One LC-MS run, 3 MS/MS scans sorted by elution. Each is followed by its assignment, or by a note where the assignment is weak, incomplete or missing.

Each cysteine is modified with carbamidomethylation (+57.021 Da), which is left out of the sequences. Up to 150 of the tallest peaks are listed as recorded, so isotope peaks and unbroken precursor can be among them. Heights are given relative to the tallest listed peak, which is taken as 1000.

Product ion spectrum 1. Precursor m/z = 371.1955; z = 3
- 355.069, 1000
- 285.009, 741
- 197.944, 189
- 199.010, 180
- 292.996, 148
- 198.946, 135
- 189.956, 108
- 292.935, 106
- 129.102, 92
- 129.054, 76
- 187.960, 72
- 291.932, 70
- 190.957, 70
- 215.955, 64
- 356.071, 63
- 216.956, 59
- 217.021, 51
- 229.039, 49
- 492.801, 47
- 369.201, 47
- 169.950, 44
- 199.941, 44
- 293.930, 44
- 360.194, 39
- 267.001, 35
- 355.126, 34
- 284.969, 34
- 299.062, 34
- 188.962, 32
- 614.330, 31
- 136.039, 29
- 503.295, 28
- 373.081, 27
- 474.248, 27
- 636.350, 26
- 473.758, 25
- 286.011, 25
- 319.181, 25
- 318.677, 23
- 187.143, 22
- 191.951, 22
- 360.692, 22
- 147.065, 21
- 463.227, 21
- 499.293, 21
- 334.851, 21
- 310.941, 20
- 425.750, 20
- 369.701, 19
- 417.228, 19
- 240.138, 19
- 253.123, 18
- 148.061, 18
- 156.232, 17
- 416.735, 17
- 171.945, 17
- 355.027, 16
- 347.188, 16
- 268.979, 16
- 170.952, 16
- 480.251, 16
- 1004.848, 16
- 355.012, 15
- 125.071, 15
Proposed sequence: KQIEHTLNE (confidence 80%) / KSTYRTLGGE (confidence 10%)
More than one sequence is compatible with the scan.
Assignments (first sequence):
b6^2: 369.201
b6-18^2: 360.194
b8-17^2: 474.248
b5: 636.350
b8-18^2: 473.758
b5^2: 318.677
b6-18^2+i: 360.692
b4: 499.293
b7^2: 425.750
b6^2+i: 369.701
b7-17^2: 417.228
b2-17: 240.138
y1: 148.061
b7-18^2: 416.735

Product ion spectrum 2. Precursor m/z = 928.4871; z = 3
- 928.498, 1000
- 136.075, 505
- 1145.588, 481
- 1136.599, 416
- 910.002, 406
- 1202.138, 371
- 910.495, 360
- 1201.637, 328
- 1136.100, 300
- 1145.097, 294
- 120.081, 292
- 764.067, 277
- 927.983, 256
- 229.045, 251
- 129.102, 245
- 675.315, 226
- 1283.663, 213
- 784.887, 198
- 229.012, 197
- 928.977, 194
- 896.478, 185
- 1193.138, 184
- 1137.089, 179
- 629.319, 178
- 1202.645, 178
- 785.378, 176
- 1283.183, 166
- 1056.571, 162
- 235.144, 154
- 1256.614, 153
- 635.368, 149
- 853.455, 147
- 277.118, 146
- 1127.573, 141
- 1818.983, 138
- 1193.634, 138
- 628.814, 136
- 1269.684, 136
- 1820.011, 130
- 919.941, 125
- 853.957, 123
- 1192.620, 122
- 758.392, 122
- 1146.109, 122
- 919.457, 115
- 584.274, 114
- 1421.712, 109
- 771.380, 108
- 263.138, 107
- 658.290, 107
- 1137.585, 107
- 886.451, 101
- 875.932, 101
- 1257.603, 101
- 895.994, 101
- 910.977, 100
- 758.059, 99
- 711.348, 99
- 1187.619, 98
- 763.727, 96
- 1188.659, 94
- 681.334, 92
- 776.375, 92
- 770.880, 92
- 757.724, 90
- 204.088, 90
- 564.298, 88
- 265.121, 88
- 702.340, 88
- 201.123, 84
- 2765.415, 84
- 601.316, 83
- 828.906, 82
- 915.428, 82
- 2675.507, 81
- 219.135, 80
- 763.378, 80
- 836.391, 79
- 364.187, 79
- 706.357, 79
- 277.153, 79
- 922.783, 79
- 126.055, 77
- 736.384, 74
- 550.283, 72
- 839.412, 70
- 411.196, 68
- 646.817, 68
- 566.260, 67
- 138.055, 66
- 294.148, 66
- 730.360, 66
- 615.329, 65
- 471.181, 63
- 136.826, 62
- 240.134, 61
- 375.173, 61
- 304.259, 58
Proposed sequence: KGPKGLGFSIAGGVGNQHIPGDNSIYVT (confidence 60%)
Assignments:
imm. Y: 136.075
b24-18^2+i: 1136.599
b19^2: 910.002
b25^2+i: 1202.138
b25^2: 1201.637
b24-18^2: 1136.100
b24^2: 1145.097
imm. F: 120.081
b25-17^2: 1193.138
b25^2+2i: 1202.645
b26^2: 1283.183
b14^2: 635.368
b18^2: 853.455
b19: 1818.983
b25-17^2+i: 1193.634
b18^2+i: 853.957
b25-18^2: 1192.620
y5-18: 564.298
y2-18: 201.123
y2: 219.135
y3-18: 364.187
PGDNS internal: 471.181

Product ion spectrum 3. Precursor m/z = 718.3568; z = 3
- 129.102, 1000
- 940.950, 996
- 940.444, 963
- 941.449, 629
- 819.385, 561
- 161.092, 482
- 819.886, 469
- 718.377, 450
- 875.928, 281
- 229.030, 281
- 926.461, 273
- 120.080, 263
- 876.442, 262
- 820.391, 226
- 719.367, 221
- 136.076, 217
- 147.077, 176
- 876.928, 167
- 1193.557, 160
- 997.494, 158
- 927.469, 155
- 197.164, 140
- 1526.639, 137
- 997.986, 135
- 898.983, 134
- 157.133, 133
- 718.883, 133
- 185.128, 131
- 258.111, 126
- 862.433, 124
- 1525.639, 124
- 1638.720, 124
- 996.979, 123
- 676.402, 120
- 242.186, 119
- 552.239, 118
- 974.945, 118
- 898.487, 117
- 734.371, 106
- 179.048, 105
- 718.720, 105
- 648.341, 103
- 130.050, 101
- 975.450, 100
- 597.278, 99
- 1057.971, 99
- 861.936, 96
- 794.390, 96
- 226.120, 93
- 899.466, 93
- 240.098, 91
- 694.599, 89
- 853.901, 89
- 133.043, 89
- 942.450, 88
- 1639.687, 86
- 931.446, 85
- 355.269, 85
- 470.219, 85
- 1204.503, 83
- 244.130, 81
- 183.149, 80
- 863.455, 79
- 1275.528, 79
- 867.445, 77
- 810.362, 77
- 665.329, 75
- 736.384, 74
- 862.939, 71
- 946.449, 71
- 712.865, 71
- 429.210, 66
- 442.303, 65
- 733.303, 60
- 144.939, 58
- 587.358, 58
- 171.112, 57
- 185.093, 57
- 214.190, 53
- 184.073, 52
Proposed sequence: KLLSYASYCIEHGDLELAA (confidence 90%)
Assignments:
b16^2+i: 940.950
b16^2: 940.444
b16^2+2i: 941.449
b14^2: 819.385
y2: 161.092
b14^2+i: 819.886
b15^2: 875.928
b14^2+2i: 820.391
imm. Y: 136.076
b6: 676.402
b2: 242.186
imm. C(cam): 133.043
b16-18^2: 931.446
b3: 355.269
b4: 442.303
b5-18: 587.358
a2: 214.190

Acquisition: Sample source (organism): Homo sapiens. Experimental condition: material: frontal cortex; clinical group: Alzheimer's disease. Protease used: Lys-N. The peptide ions were fragmented by HCD; the mass spectrometer was Orbitrap Eclipse.